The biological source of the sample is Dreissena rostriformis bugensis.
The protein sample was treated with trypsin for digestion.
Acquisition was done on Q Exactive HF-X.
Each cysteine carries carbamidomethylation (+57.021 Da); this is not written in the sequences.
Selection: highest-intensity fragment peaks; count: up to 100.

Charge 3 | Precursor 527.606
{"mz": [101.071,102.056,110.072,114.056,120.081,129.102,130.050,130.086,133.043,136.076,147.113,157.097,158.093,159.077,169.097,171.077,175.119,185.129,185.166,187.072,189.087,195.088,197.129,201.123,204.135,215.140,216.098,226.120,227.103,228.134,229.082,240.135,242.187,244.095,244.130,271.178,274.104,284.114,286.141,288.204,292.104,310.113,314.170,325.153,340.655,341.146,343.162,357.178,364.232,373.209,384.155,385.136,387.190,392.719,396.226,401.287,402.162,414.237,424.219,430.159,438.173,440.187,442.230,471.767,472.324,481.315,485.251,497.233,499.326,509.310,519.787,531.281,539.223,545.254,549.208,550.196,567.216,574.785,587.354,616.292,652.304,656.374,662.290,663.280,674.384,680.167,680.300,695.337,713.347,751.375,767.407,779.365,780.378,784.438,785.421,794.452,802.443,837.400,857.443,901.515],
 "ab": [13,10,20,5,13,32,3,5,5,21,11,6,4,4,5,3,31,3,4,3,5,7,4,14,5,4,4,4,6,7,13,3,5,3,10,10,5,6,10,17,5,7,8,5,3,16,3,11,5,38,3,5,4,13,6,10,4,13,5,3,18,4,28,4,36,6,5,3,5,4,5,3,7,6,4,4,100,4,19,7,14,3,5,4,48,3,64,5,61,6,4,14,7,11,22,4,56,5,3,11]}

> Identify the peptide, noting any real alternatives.
HGDQELVQSN[Deamidated]AILR (prob. 0.99)

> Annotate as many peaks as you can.
immonium Q 101.071, immonium E 102.056, immonium H 110.072, y1-NH3 158.093, int. N[Deamidated]A-CO 159.077, y1 175.119, int. AI 185.129, int. N[Deamidated]A 187.072, b2 195.088, int. QS 216.098, int. VQ 228.134, int. DQ 244.095, y2-NH3 271.178, int. SN[Deamidated]A 274.104, b5²⁺ 284.114, y2 288.204, b3-H2O 292.104, b3 310.113, b6²⁺ 340.655, int. SN[Deamidated]AI 387.190, y7-H2O²⁺ 392.719, y3 401.287, int. QSN[Deamidated]A 402.162, int. GDQE 430.159, b4 438.173, y4 472.324, a5 539.223, b5-H2O 549.208, b5 567.216, y5 587.354, a6 652.304, y6-H2O 656.374, b6-H2O 662.290, b6-NH3 663.280, y6 674.384, b6 680.300, b13-NH3²⁺ 695.337, a7 751.375, b7 779.365, y7-H2O 784.438, y7-NH3 785.421, y7 802.443, y8 901.515

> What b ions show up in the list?
b2, b3, b4, b5, b6 and b7.